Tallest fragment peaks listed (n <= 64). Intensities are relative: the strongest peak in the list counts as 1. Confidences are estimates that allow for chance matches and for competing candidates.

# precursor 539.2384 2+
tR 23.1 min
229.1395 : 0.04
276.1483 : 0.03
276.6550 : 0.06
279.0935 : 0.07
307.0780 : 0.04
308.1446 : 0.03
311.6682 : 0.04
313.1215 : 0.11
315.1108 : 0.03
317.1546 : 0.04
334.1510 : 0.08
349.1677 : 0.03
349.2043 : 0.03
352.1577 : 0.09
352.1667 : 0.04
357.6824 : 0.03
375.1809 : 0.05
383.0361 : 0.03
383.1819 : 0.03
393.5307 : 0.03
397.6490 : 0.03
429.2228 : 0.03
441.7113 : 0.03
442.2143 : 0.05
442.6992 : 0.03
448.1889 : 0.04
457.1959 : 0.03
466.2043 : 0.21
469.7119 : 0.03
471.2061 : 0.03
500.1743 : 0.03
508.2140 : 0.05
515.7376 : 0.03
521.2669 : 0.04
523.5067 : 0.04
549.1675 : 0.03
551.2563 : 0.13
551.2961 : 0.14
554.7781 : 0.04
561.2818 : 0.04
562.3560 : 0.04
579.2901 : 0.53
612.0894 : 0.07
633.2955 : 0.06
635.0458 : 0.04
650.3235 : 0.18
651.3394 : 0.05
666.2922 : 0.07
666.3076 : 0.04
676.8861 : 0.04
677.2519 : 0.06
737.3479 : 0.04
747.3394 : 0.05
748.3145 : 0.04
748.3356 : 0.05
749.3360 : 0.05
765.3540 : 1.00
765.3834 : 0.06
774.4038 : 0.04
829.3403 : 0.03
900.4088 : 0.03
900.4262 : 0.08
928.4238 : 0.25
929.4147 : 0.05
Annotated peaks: 313.1215: y2+ +YM | 352.1577: b3+ +VDH | 466.2043: b4+ +N | 579.2901: b5+ +I | 650.3235: b6+ +A | 765.3540: b7+ +D | 383.1819: b7++ | 928.4238: b8+ +Y | 334.1510: b3-H2O+ | 448.1889: b4-H2O+ | 561.2818: b5-H2O+ | 633.2955: b6-NH3+ | 317.1546: b6-NH3++ | 747.3394: b7-H2O+ | 748.3356: b7-NH3+ | 551.2961: a5+ | 900.4262: a8+
Top hit: VDHNIADYM [0.99]
PTMs: none; Formula: C46H68N12O16S; Error: +2.4 ppm; Intensity explained: 60%; From protein: Pre-mRNA-processing-splicing factor 8 (Prpf8, Q99PV0); Location: 1001-1009; Precursor neutral mass: 1076.462 Da; Residues the ladder does not order: V1-H3

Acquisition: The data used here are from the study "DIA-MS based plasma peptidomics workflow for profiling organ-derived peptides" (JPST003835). organism=Mus musculus. Experimental condition: material: plasma; extract: endogenous peptide extract. Was there a digestion step? No, the peptides were measured without protease treatment. MS instrument: timsTOF HT.